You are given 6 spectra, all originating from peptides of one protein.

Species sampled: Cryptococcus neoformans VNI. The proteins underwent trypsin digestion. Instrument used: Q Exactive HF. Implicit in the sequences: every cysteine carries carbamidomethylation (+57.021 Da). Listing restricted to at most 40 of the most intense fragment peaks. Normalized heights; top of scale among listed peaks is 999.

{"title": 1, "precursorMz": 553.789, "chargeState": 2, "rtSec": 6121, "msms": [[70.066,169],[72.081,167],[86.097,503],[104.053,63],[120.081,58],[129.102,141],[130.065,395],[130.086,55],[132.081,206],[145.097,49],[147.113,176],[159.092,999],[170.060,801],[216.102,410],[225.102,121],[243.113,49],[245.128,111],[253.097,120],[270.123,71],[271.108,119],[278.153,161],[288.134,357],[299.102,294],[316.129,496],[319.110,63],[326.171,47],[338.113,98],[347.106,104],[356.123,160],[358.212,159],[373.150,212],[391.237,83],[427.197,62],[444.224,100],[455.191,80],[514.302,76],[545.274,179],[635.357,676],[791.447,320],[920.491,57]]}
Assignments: 147.113: y1 +K; 278.153: y2 +M; 391.237: y3 +I; 635.357: y5 +PF; 791.447: y7 +GV; 920.491: y8 +E; 316.129: b2 +WE; 373.150: b3 +G; 129.102: y1-H2O; 130.086: y1-NH3; 288.134: a2; 545.274: p-NH3^2; 245.128: PF internal; 358.212: PFI internal; 70.066: imm(P); 72.081: imm(V); 86.097: imm(L/I); 104.053: imm(M); 120.081: imm(F); 159.092: imm(W)
Possible identities:
#1 WEGVPFIMK (confidence 99%)

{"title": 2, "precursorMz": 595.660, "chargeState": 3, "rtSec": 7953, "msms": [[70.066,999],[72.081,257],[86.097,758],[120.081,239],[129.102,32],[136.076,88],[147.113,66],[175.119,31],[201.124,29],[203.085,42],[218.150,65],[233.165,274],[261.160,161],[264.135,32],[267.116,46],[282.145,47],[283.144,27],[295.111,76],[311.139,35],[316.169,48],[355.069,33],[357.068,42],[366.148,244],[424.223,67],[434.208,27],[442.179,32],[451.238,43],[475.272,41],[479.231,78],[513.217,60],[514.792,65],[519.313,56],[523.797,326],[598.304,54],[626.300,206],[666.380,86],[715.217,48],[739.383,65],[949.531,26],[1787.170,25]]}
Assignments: 147.113: y1 +K; 218.150: y2 +A; 519.313: y5 +TTV; 666.380: y6 +F; 949.531: y9 +PSV; 475.272: y9^2; 523.797: y10^2 +P; 261.160: b2 +IF; 424.223: b3 +Y; 626.300: b5 +MA; 739.383: b6 +L; 129.102: y1-H2O; 201.124: y2-NH3; 514.792: y10-H2O^2; 233.165: a2; 598.304: a5; 203.085: MA internal; 264.135: PPS-H2O internal; 267.116: YM-CO internal; 282.145: PPS internal; 283.144: FY-CO internal; 295.111: YM internal; 311.139: FY internal; 316.169: MAL internal; 366.148: YMA internal; 442.179: FYM internal; 479.231: YMAL internal; 513.217: FYMA internal; 70.066: imm(P); 72.081: imm(V); 86.097: imm(L/I); 120.081: imm(F); 136.076: imm(Y)
Possible identities:
#1 IFYMALPPSVFTTVAK (confidence 99%)

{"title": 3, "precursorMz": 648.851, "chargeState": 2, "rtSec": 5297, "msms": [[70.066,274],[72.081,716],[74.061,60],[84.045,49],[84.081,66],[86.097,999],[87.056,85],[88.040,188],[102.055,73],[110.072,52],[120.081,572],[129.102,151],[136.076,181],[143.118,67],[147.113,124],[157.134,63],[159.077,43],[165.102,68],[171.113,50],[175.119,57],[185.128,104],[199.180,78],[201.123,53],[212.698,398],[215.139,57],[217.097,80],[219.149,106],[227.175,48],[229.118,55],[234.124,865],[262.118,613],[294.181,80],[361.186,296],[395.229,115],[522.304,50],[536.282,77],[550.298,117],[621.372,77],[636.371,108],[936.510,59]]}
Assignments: 147.113: y1 +K; 294.181: y2 +F; 395.229: y3 +T; 636.371: y5 +QI; 936.510: y8 +SNV; 262.118: b2 +NF; 361.186: b3 +V; 129.102: y1-H2O; 87.056: a1; 234.124: a2; 215.139: IT internal; 72.081: imm(V); 74.061: imm(T); 84.045: imm(Q-NH3); 84.081: imm(K-NH3); 86.097: imm(L/I); 120.081: imm(F)
Possible identities:
#1 NFVSNVQITFK (confidence 99%)

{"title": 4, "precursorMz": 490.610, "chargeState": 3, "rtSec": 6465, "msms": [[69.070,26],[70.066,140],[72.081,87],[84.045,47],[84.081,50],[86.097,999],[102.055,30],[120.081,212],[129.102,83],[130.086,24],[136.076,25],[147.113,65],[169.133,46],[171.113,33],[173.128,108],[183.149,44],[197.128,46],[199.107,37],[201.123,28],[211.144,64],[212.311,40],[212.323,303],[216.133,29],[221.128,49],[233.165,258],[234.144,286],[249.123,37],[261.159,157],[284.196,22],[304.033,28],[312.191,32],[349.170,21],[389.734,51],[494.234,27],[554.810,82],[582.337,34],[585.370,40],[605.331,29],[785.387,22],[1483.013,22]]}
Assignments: 147.113: y1 +K; 234.144: y2 +S; 349.170: y3 +D; 785.387: y6 +HWI; 554.810: y9^2 +PIL; 605.331: y10^2 +T; 261.159: b2 +IF; 129.102: y1-H2O; 130.086: y1-NH3; 216.133: y2-H2O; 233.165: a2; 171.113: TP-CO internal; 183.149: PI-CO internal; 199.107: TP internal; 211.144: PI internal; 221.128: FT-CO internal; 249.123: FT internal; 312.191: TPI internal; 70.066: imm(P); 84.081: imm(K-NH3); 86.097: imm(L/I); 120.081: imm(F)
Possible identities:
#1 IFTPILHWIDSK (confidence 99%)

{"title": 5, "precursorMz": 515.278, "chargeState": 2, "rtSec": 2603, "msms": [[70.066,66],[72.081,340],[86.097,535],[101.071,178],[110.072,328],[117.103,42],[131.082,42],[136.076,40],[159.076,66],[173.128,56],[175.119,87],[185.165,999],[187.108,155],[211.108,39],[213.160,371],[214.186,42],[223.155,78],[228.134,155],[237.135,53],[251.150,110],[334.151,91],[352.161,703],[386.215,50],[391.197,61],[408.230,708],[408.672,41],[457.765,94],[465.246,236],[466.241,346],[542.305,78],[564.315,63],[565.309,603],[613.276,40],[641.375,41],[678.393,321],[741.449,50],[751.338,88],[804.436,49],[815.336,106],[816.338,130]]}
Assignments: 175.119: y1 +R; 466.241: y4 +GYA; 565.309: y5 +V; 678.393: y6 +I; 408.230: y7^2 +H; 457.765: y8^2 +V; 352.161: b3 +DVH; 465.246: b4 +I; 564.315: b5 +V; 334.151: b3-H2O; 187.108: a2; 185.165: IV-CO internal; 213.160: IV internal; 223.155: HI-CO internal; 237.135: VH internal; 251.150: HI internal; 391.197: VGYA internal; 72.081: imm(V); 86.097: imm(L/I); 110.072: imm(H); 136.076: imm(Y)
Possible identities:
#1 DVHIVGYAR (confidence 99%)

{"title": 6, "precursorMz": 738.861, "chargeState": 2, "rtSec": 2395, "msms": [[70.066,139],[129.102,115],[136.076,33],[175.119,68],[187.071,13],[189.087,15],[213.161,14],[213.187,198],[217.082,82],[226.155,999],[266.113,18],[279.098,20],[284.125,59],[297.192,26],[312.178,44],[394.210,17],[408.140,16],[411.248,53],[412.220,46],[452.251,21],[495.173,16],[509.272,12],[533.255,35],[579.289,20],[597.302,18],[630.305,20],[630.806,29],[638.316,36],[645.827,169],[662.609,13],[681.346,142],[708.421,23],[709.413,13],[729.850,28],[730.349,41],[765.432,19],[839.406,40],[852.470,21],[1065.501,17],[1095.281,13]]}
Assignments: 175.119: y1 +R; 579.289: y5; 839.406: y7 +PY; 1065.501: y9 +PE; 533.255: y9^2; 597.302: y10^2 +K; 645.827: y11^2 +P; 681.346: y12^2 +A; 187.071: b2 +DA; 284.125: b3 +P; 412.220: b4 +K; 509.272: b5 +P; 638.316: b6 +E; 266.113: b3-H2O; 394.210: b4-H2O; 729.850: p-H2O^2; 730.349: p-NH3^2; 297.192: APK internal; 452.251: PKPE internal; 70.066: imm(P); 136.076: imm(Y)
Possible identities:
#1 DAPKPEPYPYGSR (confidence 99%)

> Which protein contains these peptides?
Glucose-6-phosphate 1-dehydrogenase (CNAG_03245, J9VSV4).

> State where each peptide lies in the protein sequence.
DVHIVGYAR (58-66), IFYMALPPSVFTTVAK (129-144), NFVSNVQITFK (220-230), WEGVPFIMK (336-344), IFTPILHWIDSK (450-461), DAPKPEPYPYGSR (462-474).

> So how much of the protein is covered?
70 of the 504 residues, or 14%.